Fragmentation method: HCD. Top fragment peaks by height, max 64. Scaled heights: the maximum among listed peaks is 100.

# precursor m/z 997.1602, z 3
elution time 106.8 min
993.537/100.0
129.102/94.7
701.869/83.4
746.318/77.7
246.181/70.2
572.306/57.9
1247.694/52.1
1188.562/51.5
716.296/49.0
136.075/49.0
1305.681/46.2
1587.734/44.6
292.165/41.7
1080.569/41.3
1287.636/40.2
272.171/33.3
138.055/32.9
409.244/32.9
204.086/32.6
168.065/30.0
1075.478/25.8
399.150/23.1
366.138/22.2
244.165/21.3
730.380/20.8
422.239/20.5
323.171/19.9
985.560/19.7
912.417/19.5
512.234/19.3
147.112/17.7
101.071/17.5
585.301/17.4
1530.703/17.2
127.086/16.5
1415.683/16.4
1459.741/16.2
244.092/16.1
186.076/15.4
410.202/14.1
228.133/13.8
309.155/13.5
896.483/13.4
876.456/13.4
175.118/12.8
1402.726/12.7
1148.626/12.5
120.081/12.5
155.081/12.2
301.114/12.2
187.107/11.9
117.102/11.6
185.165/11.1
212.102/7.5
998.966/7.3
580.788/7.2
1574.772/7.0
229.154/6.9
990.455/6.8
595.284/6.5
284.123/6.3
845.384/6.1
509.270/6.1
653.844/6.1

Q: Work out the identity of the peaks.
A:
* 246.181 = y2 +KV
* 409.244 = y3 +Y
* 572.306 = y4 +Y
* 896.483 = y7 +PNI
* 993.537 = y8 +P
* 1080.569 = y9 +S
* 1305.681 = y11 +PQ
* 1402.726 = y12 +P
* 701.869 = y12++
* 1459.741 = y13 +G
* 730.380 = y13++
* 1574.772 = y14 +D
* 187.107 = b2 +VS
* 716.296 = b7
* 912.417 = b9 +PV
* 1075.478 = b10 +Y
* 1188.562 = b11 +I
* 1287.636 = b12 +V
* 1415.683 = b13 +Q
* 1530.703 = b14 +D
* 1587.734 = b15 +G
* 998.966 = b19++
* 229.154 = y2-NH3
* 990.455 = b19-NH3++
* 127.086 = int GP-CO
* 155.081 = int GP
* 212.102 = int PN
* 228.133 = int VQ
* 244.092 = int QD
* 292.165 = int YK
* 301.114 = int QDG
* 309.155 = int PPN
* 323.171 = int PPQ
* 410.202 = int PPQS
* 422.239 = int PPNI
* 585.301 = int PPNIY
* 101.071 = immonium Q
* 136.075 = immonium Y

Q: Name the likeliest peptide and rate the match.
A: VSGDYGHPVYIVQDGPPQSPPNIYYKV, almost certain, 99%

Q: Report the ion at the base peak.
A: The signal at m/z 993.537 corresponds to y8, namely the last 8 residues (PPNIYYKV), charge 1+.

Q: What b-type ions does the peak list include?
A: b2, b7, b9, b10, b11, b12, b13, b14, b15 and b19.

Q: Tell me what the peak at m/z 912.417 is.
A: m/z 912.417 corresponds to b9, i.e. the first 9 residues (VSGDYGHPV), charge 1+.

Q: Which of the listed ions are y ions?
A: y2, y3, y4, y7, y8, y9, y11, y12, y13 and y14.